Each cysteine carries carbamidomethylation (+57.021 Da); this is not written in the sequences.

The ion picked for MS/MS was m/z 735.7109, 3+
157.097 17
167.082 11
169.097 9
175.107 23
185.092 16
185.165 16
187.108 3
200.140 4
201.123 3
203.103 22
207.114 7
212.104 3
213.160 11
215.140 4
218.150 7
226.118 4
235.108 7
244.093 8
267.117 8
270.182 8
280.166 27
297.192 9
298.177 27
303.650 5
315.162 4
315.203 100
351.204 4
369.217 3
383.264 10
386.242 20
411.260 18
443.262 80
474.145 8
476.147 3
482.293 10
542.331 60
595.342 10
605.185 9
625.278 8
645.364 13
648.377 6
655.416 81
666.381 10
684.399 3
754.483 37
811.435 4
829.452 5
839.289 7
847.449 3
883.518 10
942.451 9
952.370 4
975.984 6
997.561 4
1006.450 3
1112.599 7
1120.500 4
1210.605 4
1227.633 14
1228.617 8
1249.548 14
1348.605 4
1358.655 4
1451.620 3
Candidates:
1. TTPSIIAYMDDNEVLVGAPAK (prob. 0.99)
PTMs: none; Formula: C97H157N23O33S; Mass error: +3.3 ppm; Matched intensity: 80%; Cleavages seen: 14 of 20; Measured neutral mass: 2204.111 Da
Fragment matches: 218.150 -> y2, 315.203 -> y3, 386.242 -> y4, 443.262 -> y5, 542.331 -> y6, 655.416 -> y7, 754.483 -> y8, 883.518 -> y9, 997.561 -> y10, 1112.599 -> y11, 1227.633 -> y12, 1358.655 -> y13, 203.103 -> b2, 684.399 -> b7, 847.449 -> b8, 1451.620 -> b13, 200.140 -> y2-H2O, 201.123 -> y2-NH3, 297.192 -> y3-H2O, 298.177 -> y3-NH3, 369.217 -> y4-NH3, 1210.605 -> y12-NH3, 185.092 -> b2-H2O, 595.342 -> b6-H2O, 666.381 -> b7-H2O, 829.452 -> b8-H2O, 175.107 -> a2, 157.097 -> internal VG, 169.097 -> internal AP, 185.165 -> internal VL-CO, 207.114 -> internal AY-CO, 213.160 -> internal VL, 226.118 -> internal GAP, 235.108 -> internal AY, 244.093 -> internal NE, 270.182 -> internal LVG, 411.260 -> internal PSII, 474.145 -> internal DDNE, 476.147 -> internal MDDN, 645.364 -> internal PSIIAY

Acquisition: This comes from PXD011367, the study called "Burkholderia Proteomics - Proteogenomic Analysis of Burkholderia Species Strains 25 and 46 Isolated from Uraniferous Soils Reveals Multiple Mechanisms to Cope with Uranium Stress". Sample species: Burkholderia sp. H5.7(2011). Sample conditions: strain: SRS-46; genome: SAMN08567954; material: cells; treatment: untreated (no uranium); dose: 0 µM uranium; time: 1 day; medium: 4 M medium with 0.04% yeast extract. Enzyme: trypsin. Instrument: Q Exactive.